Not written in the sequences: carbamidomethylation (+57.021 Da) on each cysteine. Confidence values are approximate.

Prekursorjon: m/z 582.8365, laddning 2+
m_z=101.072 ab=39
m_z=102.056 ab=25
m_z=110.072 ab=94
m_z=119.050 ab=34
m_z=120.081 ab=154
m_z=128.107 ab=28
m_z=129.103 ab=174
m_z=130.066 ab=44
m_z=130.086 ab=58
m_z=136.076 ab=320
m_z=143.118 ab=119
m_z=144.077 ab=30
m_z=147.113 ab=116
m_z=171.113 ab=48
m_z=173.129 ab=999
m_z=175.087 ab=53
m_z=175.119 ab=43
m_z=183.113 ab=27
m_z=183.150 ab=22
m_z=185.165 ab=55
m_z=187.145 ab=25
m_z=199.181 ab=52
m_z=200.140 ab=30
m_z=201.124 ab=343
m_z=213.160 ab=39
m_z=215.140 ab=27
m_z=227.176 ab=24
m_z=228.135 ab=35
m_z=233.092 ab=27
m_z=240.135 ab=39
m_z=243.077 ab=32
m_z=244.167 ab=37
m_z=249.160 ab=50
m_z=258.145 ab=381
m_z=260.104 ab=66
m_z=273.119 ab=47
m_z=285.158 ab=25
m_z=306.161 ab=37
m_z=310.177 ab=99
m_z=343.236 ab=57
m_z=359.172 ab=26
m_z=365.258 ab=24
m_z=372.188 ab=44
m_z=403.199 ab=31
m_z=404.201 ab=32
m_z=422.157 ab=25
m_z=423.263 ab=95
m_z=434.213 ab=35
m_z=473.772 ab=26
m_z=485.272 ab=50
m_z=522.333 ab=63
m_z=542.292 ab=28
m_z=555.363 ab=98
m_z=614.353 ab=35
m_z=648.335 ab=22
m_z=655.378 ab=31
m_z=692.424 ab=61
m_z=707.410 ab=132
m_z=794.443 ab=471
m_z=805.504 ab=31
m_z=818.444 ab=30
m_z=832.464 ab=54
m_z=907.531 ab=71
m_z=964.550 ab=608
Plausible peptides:
1. SLGLSGQVLYK (confidence 99%)
Modifications: none; Chemical formula: C53H89N13O16; Calculated mass: 1163.6550 Da; Mass error: +2.9 ppm; Explained intensity: 74%; Bonds covered: 8 of 10; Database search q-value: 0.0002; Protein match: Aspartyl aminopeptidase (M18AAP, Q8I2J3); Location: 125-135; Neutral mass: 1163.658 Da
Fragment annotation: 147.113 is y1; 310.177 is y2; 423.263 is y3; 522.333 is y4; 707.410 is y6; 794.443 is y7; 907.531 is y8; 964.550 is y9; 201.124 is b2; 258.145 is b3; 129.103 is y1-H2O; 130.086 is y1-NH3; 473.772 is y9-H2O++; 183.113 is b2-H2O; 240.135 is b3-H2O; 173.129 is a2; 143.118 is internal LG-CO; 171.113 is internal LG; 185.165 is internal VL-CO; 200.140 is internal QV-CO; 213.160 is internal VL; 228.135 is internal QV; 273.119 is internal SGQ; 285.158 is internal GQV; 372.188 is internal SGQV; 101.072 is imm Q; 136.076 is imm Y

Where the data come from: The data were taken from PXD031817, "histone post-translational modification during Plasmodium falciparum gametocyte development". Sample from Plasmodium falciparum 3D7. Recorded for this sample: strain: 3D7; material: gametocytes; extract: acid-extracted histones, in-gel digest. Protease: trypsin. Analysis was carried out on Q Exactive Plus.